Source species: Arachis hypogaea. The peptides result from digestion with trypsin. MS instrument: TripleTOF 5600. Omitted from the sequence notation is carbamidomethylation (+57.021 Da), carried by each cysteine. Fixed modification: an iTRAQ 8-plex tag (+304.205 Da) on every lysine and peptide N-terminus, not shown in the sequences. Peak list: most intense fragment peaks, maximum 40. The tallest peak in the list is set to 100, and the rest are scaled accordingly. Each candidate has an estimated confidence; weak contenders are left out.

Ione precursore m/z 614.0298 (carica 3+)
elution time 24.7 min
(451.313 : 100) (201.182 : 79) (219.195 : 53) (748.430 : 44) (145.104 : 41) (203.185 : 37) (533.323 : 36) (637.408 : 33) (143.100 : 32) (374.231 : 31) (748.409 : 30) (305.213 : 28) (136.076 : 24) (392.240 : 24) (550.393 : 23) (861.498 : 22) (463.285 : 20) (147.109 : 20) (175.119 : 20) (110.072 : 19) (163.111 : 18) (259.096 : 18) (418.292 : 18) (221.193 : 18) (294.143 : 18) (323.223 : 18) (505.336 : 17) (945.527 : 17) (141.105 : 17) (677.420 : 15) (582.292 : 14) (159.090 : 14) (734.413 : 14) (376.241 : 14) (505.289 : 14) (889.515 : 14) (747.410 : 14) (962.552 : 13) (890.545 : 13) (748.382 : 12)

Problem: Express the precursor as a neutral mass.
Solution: Neutral mass = 3 × (m/z − 1.00728) = 1839.068 Da.

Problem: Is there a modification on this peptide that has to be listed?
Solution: The answer is no.

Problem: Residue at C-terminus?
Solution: Lysine, symbol K.

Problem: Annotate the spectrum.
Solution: 451.313 is y1 +K, 550.393 is y2 +V, 637.408 is y3 +S, 392.240 is b1 +S, 505.336 is b2 +L, 748.409 is b4 +EN, 861.498 is b5 +L, 962.552 is b6 +T, 374.231 is y4-18^2, 945.527 is b6-17, 305.213 is whole tag

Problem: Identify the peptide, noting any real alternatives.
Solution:
1) SLENLTLQSVK: 99%

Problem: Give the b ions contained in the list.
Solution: b1, b2, b4, b5 and b6.

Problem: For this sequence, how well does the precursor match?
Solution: Calculated m/z 614.0382 implies an error of -13.6 ppm.

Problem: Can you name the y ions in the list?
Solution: y1, y2 and y3.